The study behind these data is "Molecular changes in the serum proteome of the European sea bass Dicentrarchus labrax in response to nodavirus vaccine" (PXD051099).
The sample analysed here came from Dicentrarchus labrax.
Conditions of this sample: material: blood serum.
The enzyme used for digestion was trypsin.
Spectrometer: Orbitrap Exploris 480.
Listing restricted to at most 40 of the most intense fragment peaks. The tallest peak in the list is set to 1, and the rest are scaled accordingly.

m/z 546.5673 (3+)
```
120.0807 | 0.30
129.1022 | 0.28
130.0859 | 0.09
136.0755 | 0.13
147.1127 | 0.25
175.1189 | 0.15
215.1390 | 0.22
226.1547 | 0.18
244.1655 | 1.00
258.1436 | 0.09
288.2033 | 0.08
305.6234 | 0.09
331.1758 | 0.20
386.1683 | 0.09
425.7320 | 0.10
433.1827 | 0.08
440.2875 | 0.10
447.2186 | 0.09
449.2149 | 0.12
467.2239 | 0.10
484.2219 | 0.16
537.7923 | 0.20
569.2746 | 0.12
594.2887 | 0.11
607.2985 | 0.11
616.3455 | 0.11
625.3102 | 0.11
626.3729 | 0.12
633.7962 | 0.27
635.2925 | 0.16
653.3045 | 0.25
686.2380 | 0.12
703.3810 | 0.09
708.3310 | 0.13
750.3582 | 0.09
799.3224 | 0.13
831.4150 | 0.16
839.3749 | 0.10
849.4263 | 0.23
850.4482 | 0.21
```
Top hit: AN[Deamidated]AHC[Carbamidomethyl]MLMNFGDQK 0.85
PTMs: deamidation on N2 and carbamidomethylation on C5
Molecular formula: C67H104N20O22S3
Mass error: +0.3 ppm
Matched intensity: 25%
Bond coverage: 6 of 13
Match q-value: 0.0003
Measured neutral mass: 1636.680 Da
Residues the ladder does not order: A1-M6, G11-Q13
Peak annotations:
| m/z | ion |
|---|---|
| 120.08 | imm F |
| 129.10 | y1-H2O |
| 130.09 | y1-NH3 |
| 147.11 | y1 |
| 258.14 | y2-NH3 |
| 447.22 | y4 |
| 594.29 | y5 |
| 686.24 | b6 |
| 708.33 | y6 |
| 799.32 | b7 |
| 839.37 | y7 |